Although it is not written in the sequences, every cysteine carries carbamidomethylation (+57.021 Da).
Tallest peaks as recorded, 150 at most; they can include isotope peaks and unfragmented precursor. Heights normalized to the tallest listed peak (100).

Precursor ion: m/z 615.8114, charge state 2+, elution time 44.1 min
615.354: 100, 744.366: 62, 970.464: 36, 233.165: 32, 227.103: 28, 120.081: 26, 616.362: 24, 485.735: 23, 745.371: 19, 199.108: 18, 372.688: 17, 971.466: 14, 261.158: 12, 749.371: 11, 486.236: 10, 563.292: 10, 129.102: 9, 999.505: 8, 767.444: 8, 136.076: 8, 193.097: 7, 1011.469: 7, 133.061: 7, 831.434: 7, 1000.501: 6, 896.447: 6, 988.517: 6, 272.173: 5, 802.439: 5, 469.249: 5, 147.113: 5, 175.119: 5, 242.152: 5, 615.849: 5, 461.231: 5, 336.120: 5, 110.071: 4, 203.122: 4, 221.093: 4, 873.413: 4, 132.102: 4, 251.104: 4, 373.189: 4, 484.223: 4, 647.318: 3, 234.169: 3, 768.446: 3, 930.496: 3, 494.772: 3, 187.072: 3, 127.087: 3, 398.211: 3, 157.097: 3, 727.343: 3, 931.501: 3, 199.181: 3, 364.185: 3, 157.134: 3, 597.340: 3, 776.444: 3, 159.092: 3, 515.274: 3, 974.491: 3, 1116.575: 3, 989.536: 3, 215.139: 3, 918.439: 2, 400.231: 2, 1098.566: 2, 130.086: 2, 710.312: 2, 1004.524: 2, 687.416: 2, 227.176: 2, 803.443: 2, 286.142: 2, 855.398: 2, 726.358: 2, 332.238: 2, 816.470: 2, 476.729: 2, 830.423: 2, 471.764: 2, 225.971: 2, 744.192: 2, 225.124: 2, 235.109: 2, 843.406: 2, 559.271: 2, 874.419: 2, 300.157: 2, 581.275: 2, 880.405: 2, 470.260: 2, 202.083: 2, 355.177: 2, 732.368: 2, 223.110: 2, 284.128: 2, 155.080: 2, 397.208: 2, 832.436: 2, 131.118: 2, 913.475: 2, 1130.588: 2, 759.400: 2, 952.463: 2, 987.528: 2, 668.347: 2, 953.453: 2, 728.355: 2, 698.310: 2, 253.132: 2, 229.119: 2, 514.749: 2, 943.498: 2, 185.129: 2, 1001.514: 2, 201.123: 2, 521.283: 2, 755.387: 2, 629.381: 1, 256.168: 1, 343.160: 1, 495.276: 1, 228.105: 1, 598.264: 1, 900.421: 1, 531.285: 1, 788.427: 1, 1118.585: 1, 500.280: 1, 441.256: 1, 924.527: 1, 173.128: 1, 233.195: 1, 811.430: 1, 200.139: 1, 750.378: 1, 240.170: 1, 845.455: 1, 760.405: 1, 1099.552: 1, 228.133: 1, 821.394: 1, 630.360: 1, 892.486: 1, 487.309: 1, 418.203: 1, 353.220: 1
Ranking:
#1 LFPEPWAENK - confident, 99%
Calculated monoisotopic mass: 1229.6081 Da
Error: +0.1 ppm
Share of listed intensity explained: 46%
Bond coverage: 8 of 9
Protein: AB hydrolase-1 domain-containing protein (si:ch211-117n7.7, A0A8D3AQU7)
Observed mass: 1229.608 Da
Marked peaks:
120.081	Imm-F
129.102	y1-H2O
130.086	y1-NH3
147.113	y1
159.092	Imm-W
199.108	int. PE-CO
227.103	int. PE
228.105	int. PE iso1
233.165	a2
234.169	a2 iso1
261.158	b2
355.177	int. PWA
372.688	y6^2+
373.189	y6^2+ iso1
461.231	y4
469.249	b4-H2O
476.729	y8-H2O^2+
484.223	int. EPWA
485.735	y8^2+
486.236	y8^2+ iso1
559.271	y9^2+
581.275	int. PEPWA
598.264	int. PWAEN
647.318	y5
710.312	int. PEPWAE
726.358	y6-H2O
727.343	y6-NH3
744.366	y6
745.371	y6 iso1
855.398	y7-H2O
873.413	y7
874.419	y7 iso1
952.463	b8-H2O
953.453	y8-NH3
970.464	b8
971.466	b8 iso1

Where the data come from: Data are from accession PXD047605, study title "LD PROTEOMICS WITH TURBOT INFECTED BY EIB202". Species of origin: Scophthalmus maximus. Conditions of this sample: material: liver lipid droplets; time: 48 hours post-injection; treatment: PBS injection (control). The protease here was trypsin. Spectra from Q Exactive HF, fragmentation method HCD.